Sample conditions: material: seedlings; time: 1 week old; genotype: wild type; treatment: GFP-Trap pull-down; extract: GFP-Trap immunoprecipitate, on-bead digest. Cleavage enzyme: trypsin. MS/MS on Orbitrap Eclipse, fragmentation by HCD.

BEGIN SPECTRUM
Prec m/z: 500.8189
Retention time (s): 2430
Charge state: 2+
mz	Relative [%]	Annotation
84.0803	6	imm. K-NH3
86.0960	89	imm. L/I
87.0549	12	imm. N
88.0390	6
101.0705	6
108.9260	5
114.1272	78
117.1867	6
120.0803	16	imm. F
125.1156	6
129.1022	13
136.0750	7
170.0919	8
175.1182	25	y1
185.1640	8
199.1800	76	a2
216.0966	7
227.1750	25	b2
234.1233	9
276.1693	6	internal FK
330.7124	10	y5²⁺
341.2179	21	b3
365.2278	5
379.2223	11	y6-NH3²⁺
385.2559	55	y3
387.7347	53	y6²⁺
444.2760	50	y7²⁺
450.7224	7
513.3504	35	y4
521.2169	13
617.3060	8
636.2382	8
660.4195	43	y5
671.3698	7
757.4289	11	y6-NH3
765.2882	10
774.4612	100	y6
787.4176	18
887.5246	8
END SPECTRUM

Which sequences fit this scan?
LLNFKPLR (confidence 0.99)